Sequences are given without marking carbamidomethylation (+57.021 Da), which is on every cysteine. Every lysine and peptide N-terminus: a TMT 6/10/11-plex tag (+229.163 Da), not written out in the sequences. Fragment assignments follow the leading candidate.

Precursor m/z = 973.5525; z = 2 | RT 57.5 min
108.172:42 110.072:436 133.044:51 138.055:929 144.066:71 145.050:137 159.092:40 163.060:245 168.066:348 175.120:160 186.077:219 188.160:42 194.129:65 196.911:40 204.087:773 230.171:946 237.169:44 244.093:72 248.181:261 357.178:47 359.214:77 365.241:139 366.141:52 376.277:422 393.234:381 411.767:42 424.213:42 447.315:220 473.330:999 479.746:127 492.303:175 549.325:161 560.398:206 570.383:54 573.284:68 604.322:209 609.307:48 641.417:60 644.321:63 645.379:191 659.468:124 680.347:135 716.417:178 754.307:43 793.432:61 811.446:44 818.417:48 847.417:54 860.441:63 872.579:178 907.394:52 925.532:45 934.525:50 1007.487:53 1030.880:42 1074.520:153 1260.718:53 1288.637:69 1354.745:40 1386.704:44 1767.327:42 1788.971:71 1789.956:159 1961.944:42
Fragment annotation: y1+ 376.277 | y2+ 447.315 | y3+ 560.398 | y4+ 659.468 | y7+ 872.579 | y10+ 1260.718 | b1+ 393.234 | b2+ 492.303 | b3+ 549.325 | b7+ 1074.520 | b8++ 573.284 | b10++ 644.321 | b11+ 1386.704 | a1+ 365.241 | Imm-H 110.072 | Imm-C(cam) 133.044 | whole tag 230.171
Peptide matches: {"YVGHCLDAAAVLAK": "confident, 99%"}
Elemental formula: C82[13C]8H146N20[15N]2O23S
Precursor mass error: +2.2 ppm
Cleavages seen: 10 of 13
Source protein: Pyruvate dehydrogenase E1 component subunit beta (PDHB, I3IV89)
Taxon: Oreochromis niloticus
Residues the ladder does not order: C5-D7

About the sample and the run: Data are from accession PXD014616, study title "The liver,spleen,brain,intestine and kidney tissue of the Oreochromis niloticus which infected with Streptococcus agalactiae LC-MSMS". The sample analysed here came from Oreochromis niloticus niloticus. Experimental condition: fraction: 5. Enzyme used for proteolysis: trypsin. The measurements used Q Exactive as the mass spectrometer and HCD for fragmentation.